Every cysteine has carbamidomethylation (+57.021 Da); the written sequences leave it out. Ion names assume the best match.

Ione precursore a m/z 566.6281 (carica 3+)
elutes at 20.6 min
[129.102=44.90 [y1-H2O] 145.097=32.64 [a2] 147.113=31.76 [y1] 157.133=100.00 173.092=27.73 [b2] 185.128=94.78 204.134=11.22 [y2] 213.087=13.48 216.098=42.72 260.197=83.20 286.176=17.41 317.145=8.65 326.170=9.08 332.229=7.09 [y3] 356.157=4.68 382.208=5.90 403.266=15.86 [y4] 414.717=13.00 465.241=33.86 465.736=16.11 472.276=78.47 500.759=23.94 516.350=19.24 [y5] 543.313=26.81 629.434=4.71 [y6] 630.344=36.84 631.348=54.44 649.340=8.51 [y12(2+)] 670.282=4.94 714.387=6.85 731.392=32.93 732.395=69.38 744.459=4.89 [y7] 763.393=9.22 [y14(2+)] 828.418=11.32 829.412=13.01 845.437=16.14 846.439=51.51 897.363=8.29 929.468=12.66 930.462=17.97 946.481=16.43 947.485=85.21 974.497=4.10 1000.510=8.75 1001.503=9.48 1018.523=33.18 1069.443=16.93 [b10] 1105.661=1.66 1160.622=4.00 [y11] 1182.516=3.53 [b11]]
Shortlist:
1) TAVEHATDEDILAKGK 0.99
PTMs: none
Bond coverage: 10 of 15
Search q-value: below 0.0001
From protein: Isoform 2 of Lipopolysaccharide-responsive and beige-like anchor protein (LRBA, P50851-2)
Location: 2011-2026
Organism: Homo sapiens
Order not shown by the fragments: T1-A2, V3-E4, A6-E9

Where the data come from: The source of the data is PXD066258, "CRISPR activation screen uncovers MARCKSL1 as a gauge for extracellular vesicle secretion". Sample origin: Homo sapiens. The protein sample was treated with trypsin for digestion. For these spectra the fragmentation method was HCD.